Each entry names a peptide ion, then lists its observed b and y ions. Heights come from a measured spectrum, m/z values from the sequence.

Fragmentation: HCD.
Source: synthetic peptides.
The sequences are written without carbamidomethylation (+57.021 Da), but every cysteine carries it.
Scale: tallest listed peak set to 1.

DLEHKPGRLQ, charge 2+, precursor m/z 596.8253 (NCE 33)
570.34 1.00 = y_5,
698.43 0.24 = y_6,
418.25 0.21 = y_7^2,
623.31 0.15 = b_5,
495.22 0.14 = b_4,
539.31 0.08 = y_9^2,
835.49 0.07 = y_7,
482.77 0.07 = y_8^2,
229.12 0.06 = b_2,
147.08 0.05 = y_1,
473.28 0.03 = y_4,
523.79 0.03 = b_9^2,
964.53 0.02 = y_8,
358.16 0.02 = b_3,
260.16 0.01 = y_2,
349.72 0.01 = y_6^2,
416.26 0.01 = y_3,
312.16 0.01 = b_5^2

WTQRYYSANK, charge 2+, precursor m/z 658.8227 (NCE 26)
1056.49 1.00 = b_8,
1170.53 0.75 = b_9,
261.16 0.71 = y_2,
147.11 0.54 = y_1,
898.42 0.45 = b_6,
985.45 0.35 = b_7,
419.22 0.33 = y_4,
565.78 0.29 = y_9^2,
1029.51 0.23 = y_8,
332.19 0.19 = y_3,
582.29 0.15 = y_5,
572.29 0.15 = b_4,
515.26 0.12 = y_8^2,
585.77 0.12 = b_9^2,
288.13 0.12 = b_2,
735.36 0.11 = b_5,
1130.56 0.11 = y_9,
528.75 0.05 = b_8^2,
493.23 0.05 = b_7^2,
901.45 0.04 = y_7

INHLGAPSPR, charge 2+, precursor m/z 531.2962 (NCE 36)
584.32 1.00 = y_6,
697.40 0.50 = y_7,
365.19 0.35 = b_3,
417.73 0.21 = y_8^2,
456.26 0.19 = y_4,
834.46 0.12 = y_8,
527.29 0.07 = y_5,
474.75 0.05 = y_9^2,
272.17 0.04 = y_2,
478.28 0.03 = b_4,
175.12 0.03 = y_1,
228.13 0.02 = b_2,
948.50 0.02 = y_9,
606.34 0.01 = b_6,
359.20 0.01 = y_3

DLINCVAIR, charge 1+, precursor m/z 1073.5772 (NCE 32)
958.55 1.00 = y_8,
175.12 0.40 = y_1,
715.34 0.19 = b_6,
342.20 0.17 = b_3,
616.28 0.12 = b_5,
456.25 0.11 = b_4,
229.12 0.10 = b_2,
786.38 0.08 = b_7,
458.31 0.08 = y_4,
618.34 0.07 = y_5,
288.20 0.07 = y_2,
359.24 0.05 = y_3

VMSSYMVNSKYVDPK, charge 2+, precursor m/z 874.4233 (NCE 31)
244.17 1.00 = y_2,
1504.68 0.17 = b_13,
231.12 0.13 = b_2,
950.49 0.11 = y_8,
1180.60 0.09 = y_10,
1049.56 0.09 = y_9,
147.11 0.08 = y_1,
1517.73 0.07 = y_13,
759.37 0.06 = y_13^2,
568.24 0.05 = b_5,
621.32 0.05 = y_5,
359.19 0.05 = y_3,
1343.67 0.04 = y_11,
836.45 0.03 = y_7,
824.89 0.03 = y_14^2,
1290.59 0.03 = b_11,
318.15 0.03 = b_3,
699.28 0.03 = b_6,
1389.65 0.03 = b_12,
715.85 0.02 = y_12^2,
458.26 0.02 = y_4,
749.42 0.02 = y_6,
1430.70 0.02 = y_12,
798.35 0.02 = b_7,
999.43 0.02 = b_9,
672.34 0.02 = y_11^2,
405.18 0.01 = b_4,
1127.52 0.01 = b_10,
590.81 0.01 = y_10^2,
912.40 0.01 = b_8

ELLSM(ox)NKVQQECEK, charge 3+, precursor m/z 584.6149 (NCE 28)
698.81 1.00 = y_11^2,
755.36 0.68 = y_12^2,
655.30 0.25 = y_10^2,
243.13 0.23 = b_2,
581.78 0.16 = y_9^2,
821.35 0.15 = y_6,
693.29 0.15 = y_5,
147.11 0.08 = y_1,
436.19 0.05 = y_3,
920.41 0.05 = y_7,
565.23 0.05 = y_4,
443.25 0.04 = b_4,
356.22 0.03 = b_3

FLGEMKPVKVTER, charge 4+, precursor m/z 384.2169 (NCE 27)
637.35 1.00 = y_11^2,
425.24 0.96 = y_11^3,
405.21 0.71 = y_3,
504.28 0.65 = y_4,
414.75 0.63 = y_7^2,
462.93 0.51 = y_12^3,
828.49 0.50 = y_7,
544.32 0.37 = y_9^2,
632.37 0.25 = y_5,
478.80 0.23 = y_8^2,
175.12 0.22 = y_1,
608.84 0.15 = y_10^2,
261.16 0.13 = b_2,
316.69 0.12 = y_5^2,
363.21 0.08 = y_9^3,
252.64 0.07 = y_4^2,
304.16 0.07 = y_2,
731.44 0.06 = y_6,
276.84 0.06 = y_7^3,
447.22 0.05 = b_4,
318.18 0.03 = b_3,
366.22 0.02 = y_6^2

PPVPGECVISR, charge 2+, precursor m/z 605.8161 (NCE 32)
917.45 1.00 = y_8,
459.23 0.51 = y_8^2,
294.18 0.23 = b_3,
1113.57 0.17 = y_10,
1016.52 0.11 = y_9,
195.11 0.09 = b_2,
820.40 0.07 = y_7,
634.33 0.05 = y_5,
175.12 0.04 = y_1,
508.76 0.03 = y_9^2,
557.29 0.03 = y_10^2,
763.38 0.02 = y_6,
949.48 0.02 = b_9,
391.23 0.01 = b_4,
262.15 0.01 = y_2,
836.40 0.01 = b_8,
577.30 0.01 = b_6,
375.24 0.01 = y_3

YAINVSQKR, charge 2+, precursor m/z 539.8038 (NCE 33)
731.42 1.00 = y_6,
844.50 0.52 = y_7,
235.11 0.49 = b_2,
518.30 0.47 = y_4,
422.75 0.34 = y_7^2,
617.37 0.32 = y_5,
458.27 0.19 = y_8^2,
366.21 0.16 = y_6^2,
915.54 0.15 = y_8,
175.12 0.14 = y_1,
431.27 0.05 = y_3,
348.19 0.05 = b_3,
462.23 0.05 = b_4,
303.21 0.03 = y_2,
561.30 0.02 = b_5,
309.19 0.02 = y_5^2

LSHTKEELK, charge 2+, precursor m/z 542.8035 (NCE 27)
442.75 1.00 = y_7^2,
486.26 0.52 = y_8^2,
260.20 0.38 = y_2,
147.11 0.28 = y_1,
747.42 0.25 = y_6,
825.41 0.25 = b_7,
938.49 0.19 = b_8,
884.48 0.11 = y_7,
338.18 0.10 = b_3,
646.38 0.09 = y_5,
469.75 0.09 = b_8^2,
439.23 0.07 = b_4,
518.28 0.06 = y_4,
696.37 0.06 = b_6,
201.12 0.06 = b_2,
389.24 0.03 = y_3,
971.52 0.03 = y_8,
567.32 0.02 = b_5

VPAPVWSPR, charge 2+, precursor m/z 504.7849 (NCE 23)
455.25 1.00 = y_8^2,
741.40 0.54 = y_6,
371.21 0.35 = y_6^2,
812.44 0.30 = y_7,
268.17 0.22 = b_3,
197.13 0.18 = b_2,
406.72 0.17 = y_7^2,
909.49 0.08 = y_8,
545.28 0.07 = y_4,
644.35 0.04 = y_5,
359.20 0.03 = y_3,
464.29 0.02 = b_5,
365.22 0.02 = b_4,
650.37 0.01 = b_6,
272.17 0.01 = y_2,
737.40 0.01 = b_7,
175.12 0.01 = y_1,
322.68 0.01 = y_5^2